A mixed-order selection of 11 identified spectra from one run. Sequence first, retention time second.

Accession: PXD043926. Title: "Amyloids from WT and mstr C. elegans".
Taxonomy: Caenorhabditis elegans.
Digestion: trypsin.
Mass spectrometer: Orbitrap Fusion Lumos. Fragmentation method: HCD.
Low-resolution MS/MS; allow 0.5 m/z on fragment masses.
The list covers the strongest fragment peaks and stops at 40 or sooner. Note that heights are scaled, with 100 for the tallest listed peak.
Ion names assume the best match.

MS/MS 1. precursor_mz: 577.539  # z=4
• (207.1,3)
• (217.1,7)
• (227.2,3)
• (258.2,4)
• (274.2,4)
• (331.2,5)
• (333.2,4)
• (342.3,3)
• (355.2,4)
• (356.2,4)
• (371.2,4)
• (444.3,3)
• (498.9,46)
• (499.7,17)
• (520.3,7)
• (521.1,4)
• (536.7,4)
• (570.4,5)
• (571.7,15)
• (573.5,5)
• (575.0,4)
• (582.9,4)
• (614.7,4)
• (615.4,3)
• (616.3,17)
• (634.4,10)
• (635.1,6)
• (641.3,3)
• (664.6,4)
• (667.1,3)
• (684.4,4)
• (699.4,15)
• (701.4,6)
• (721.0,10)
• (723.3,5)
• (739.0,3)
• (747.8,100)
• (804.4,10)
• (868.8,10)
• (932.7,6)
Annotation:
217.1,b2
274.2,y2
331.2,b3
444.3,b4
498.9,y13^3
634.4,y11^2
684.4,b6-NH3
701.4,b6
747.8,y13^2
804.4,y14^2
868.8,y15^2
932.7,y16^2
Peptide call: SENLQEIPEDIANRTHGEVR
Confidence in the match: near certain, 99%
RT: 24.5 min

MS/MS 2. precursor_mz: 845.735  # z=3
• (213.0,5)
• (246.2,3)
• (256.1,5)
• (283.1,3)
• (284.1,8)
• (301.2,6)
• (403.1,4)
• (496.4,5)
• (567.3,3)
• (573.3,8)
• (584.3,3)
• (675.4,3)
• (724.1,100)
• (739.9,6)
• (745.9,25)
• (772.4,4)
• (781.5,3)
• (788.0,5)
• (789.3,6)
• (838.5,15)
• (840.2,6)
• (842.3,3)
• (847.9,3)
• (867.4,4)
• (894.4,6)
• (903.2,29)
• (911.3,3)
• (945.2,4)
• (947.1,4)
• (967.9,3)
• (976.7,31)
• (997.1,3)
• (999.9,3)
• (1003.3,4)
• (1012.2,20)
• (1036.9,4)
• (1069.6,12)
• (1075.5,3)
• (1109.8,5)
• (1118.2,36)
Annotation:
246.2,y2
283.1,b3-H2O
284.1,b3-NH3
301.2,b3
567.3,b6-NH3
573.3,y10^2
584.3,b6
724.1,y13^2
745.9,y20^3
781.5,y14^2
838.5,y15^2
842.3,b8-H2O
903.2,y16^2 or b17^2
976.7,y17^2
1012.2,y18^2
1069.6,y19^2
1118.2,y20^2
Peptide call: (ac)-SGNPDAFENDPGFPFLGISREAR
Confidence in the match: near certain, 99%
RT: 48.6 min

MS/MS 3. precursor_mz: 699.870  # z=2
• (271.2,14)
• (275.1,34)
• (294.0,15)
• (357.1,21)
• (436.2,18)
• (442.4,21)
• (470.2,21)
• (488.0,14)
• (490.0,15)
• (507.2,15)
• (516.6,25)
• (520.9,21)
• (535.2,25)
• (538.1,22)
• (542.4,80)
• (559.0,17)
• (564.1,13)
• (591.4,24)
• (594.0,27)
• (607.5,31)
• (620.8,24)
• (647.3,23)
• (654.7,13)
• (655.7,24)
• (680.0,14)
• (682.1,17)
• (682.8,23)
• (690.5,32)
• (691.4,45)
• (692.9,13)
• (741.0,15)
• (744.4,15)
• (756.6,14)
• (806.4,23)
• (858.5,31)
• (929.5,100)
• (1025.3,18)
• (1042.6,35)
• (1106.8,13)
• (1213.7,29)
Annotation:
275.1,y2
357.1,b4
470.2,b5
542.4,y5
607.5,y12^2
690.5,parent-H2O^2
744.4,y7
858.5,y8
929.5,y9
1025.3,b11
1042.6,y10
1213.7,y12
Peptide call: NAGNLANSDPAVKK
Confidence in the match: near certain, 99%
RT: 13.2 min

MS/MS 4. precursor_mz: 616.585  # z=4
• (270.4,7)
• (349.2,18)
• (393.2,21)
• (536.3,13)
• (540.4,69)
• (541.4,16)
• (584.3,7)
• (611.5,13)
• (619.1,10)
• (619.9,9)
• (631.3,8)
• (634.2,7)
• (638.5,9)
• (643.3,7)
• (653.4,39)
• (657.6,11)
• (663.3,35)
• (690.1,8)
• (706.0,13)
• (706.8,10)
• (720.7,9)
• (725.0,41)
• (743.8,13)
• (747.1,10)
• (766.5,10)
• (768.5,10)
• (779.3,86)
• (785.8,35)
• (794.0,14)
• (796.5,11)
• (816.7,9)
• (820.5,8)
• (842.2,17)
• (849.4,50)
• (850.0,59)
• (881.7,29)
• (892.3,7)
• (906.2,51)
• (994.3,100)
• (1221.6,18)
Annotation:
349.2,b4
393.2,y3
540.4,y4
541.4,y4 iso1
653.4,y5
663.3,y18^3
706.0,y19^3
725.0,y20^3
747.1,y13^2
766.5,y6
779.3,y21^3
796.5,y14^2
849.4,b17^2
881.7,y16^2
906.2,b18^2
994.3,y18^2
Peptide call: GAYGKPQGLVARVDIGDILFSMR
Confidence in the match: near certain, 99%
RT: 40.0 min

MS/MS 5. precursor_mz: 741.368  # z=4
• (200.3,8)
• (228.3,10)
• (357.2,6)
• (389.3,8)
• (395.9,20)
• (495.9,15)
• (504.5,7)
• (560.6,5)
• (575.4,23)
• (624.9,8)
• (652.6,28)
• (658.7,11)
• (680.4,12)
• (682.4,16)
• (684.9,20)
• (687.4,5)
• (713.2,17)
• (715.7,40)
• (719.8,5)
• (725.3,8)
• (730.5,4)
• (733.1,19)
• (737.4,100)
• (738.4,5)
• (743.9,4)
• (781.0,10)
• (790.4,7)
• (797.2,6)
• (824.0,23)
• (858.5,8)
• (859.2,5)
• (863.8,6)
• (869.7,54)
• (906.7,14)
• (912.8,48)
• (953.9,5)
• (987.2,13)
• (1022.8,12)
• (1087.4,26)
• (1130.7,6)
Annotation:
200.3,a2
228.3,b2
357.2,b3
389.3,y3
395.9,y7^2
495.9,y9^2
504.5,y4
560.6,y10^2
575.4,y5
624.9,y11^2
658.7,b16^3
682.4,y12^2 or b17^3
725.3,b18^3
743.9,b12^2
781.0,y20^3
790.4,y7
824.0,y21^3
869.7,y22^3
906.7,y23-H2O^3
912.8,y23^3
987.2,b16^2
1022.8,b17^2
1087.4,b18^2
1130.7,b19^2
Peptide call: NLEHENTILREHLDEEAESKADLTR
Confidence in the match: near certain, 99%
RT: 21.9 min

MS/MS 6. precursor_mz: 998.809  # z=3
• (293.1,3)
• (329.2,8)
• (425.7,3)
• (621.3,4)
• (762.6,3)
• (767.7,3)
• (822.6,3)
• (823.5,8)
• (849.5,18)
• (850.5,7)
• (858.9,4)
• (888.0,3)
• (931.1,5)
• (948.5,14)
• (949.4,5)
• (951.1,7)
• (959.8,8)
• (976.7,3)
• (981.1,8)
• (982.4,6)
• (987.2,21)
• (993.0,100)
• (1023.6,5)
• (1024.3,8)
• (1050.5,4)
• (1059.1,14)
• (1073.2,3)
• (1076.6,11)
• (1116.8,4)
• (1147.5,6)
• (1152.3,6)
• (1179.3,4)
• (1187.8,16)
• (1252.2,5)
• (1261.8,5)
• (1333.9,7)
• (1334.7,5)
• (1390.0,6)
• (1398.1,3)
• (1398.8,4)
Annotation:
329.2,b3
621.3,b5
849.5,y8
850.5,y8 iso1
888.0,y17^2
948.5,y9
949.4,b9
959.8,b18^2
993.0,parent-H2O^3
1023.6,y19^2
1024.3,b19^2
1059.1,y20^2
1076.6,y10
1116.8,y21^2
1152.3,y22^2
1187.8,y23^2
1252.2,y24^2
1261.8,y12
1333.9,y25^2
1398.1,y26^2
Peptide call: QAEYEAADARDQANEANAQVSSLTSAKR
Confidence in the match: near certain, 99%
RT: 21.6 min

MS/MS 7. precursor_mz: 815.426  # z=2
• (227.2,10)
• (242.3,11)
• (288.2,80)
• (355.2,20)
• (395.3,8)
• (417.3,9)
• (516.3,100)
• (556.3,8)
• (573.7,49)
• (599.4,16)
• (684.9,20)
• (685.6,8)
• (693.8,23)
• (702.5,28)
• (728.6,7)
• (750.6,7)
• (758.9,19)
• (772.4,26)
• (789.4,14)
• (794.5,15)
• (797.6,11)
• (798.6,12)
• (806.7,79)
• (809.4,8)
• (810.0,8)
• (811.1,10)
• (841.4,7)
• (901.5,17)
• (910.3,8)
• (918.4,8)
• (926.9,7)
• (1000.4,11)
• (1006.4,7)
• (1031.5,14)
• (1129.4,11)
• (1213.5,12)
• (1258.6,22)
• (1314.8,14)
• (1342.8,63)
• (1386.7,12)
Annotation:
227.2,b2
288.2,y2
355.2,b3
395.3,y6^2
417.3,y3
516.3,y8^2
556.3,y4-NH3
573.7,y9^2 or y4
599.4,b5
702.5,y5
728.6,b12^2
758.9,y12^2
772.4,y6-NH3
789.4,y6
806.7,parent-H2O^2
841.4,b7
901.5,y7-NH3
910.3,b8-H2O
918.4,y7
1031.5,y8
1213.5,b10
1258.6,y10-NH3
1314.8,a11
1342.8,b11
1386.7,y11-NH3
Peptide call: LLQEDLESERELR
Confidence in the match: near certain, 99%
RT: 22.5 min

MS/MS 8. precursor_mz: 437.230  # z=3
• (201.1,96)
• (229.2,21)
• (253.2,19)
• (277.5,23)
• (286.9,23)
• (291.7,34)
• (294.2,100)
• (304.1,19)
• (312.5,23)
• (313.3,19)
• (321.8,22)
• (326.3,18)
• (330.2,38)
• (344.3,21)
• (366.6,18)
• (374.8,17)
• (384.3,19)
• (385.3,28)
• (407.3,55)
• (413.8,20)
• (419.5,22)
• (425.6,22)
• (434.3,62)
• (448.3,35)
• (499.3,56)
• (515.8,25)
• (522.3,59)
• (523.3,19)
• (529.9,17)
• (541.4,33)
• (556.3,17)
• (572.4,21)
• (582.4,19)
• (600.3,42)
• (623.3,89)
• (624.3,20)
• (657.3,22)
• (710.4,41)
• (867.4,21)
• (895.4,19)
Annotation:
201.1,a2
229.2,b2
291.7,b5-H2O^2
294.2,y2
312.5,y5^2
344.3,b6^2
385.3,b3
407.3,y3
499.3,b4
522.3,y4
523.3,y4 iso1
541.4,y9^2
582.4,b10^2
600.3,b5
623.3,y5
624.3,y5 iso1
710.4,y6
Peptide call: DLRNTSTDLFK
Confidence in the match: near certain, 99%
RT: 23.6 min

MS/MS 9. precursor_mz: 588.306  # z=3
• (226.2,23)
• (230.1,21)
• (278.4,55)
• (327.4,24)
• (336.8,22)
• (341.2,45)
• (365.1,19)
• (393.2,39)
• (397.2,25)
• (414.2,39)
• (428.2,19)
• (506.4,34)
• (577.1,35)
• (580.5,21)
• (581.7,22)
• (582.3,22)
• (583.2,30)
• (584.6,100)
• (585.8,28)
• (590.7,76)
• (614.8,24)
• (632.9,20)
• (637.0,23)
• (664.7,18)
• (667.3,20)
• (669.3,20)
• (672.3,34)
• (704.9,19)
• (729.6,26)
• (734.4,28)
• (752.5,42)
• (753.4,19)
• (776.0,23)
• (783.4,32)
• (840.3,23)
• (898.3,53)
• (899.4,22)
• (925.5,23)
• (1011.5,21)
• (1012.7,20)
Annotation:
278.4,y2
341.2,b7^2
393.2,y3
428.2,b4
506.4,y4 or y8^2
584.6,b6
590.7,y10^2
669.3,y5
734.4,b14-H2O^2 or b8-H2O
752.5,b8
753.4,b8 iso1
783.4,y6
898.3,y7
899.4,y7 iso1
1011.5,y8
Peptide call: GLKEGVPALDNYLDKM
Confidence in the match: near certain, 99%
RT: 32.0 min

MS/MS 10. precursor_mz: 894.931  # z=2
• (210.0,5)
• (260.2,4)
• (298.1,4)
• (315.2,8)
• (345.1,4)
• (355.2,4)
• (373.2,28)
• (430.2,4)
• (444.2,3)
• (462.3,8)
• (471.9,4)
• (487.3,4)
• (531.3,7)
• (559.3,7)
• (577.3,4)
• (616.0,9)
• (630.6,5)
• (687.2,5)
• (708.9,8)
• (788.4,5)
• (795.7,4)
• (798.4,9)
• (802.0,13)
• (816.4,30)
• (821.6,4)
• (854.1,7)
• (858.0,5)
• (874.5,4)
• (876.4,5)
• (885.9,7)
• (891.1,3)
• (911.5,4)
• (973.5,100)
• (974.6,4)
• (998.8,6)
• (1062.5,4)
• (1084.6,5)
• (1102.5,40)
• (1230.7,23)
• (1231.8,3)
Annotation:
345.1,a3
355.2,b3-H2O
373.2,b3
444.2,y4-H2O
462.3,y4
487.3,y9^2
531.3,a4
577.3,y5
616.0,y11^2
687.2,b5
708.9,y12^2
788.4,a6
798.4,b6-H2O
802.0,y13^2
816.4,b6
876.4,y8
885.9,parent-H2O^2
973.5,y9
974.6,y9 iso1
1084.6,y10-H2O
1102.5,y10
1230.7,y11
1231.8,y11 iso1
Peptide call: ADWWKEPGLEDSVTR
Confidence in the match: near certain, 99%
RT: 28.1 min

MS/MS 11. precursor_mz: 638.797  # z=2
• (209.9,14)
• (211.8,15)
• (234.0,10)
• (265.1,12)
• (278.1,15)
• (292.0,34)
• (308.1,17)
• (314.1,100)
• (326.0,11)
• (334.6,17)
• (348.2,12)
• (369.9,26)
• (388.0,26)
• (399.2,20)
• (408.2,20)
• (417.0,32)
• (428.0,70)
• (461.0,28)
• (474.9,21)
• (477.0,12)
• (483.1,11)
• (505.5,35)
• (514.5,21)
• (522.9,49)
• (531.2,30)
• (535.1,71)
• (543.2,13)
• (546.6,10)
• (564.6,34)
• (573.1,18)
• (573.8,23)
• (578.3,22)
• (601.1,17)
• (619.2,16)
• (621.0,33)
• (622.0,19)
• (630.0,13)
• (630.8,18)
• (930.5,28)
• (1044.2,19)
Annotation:
334.6,y5^2
399.2,y3-H2O
408.2,y6^2
417.0,y3
522.9,y8^2
531.2,y4
573.1,y9^2
630.0,parent-H2O^2
930.5,y7
1044.2,y8
Peptide call: MTNDFHNNKR
Confidence in the match: near certain, 99%
RT: 1.3 min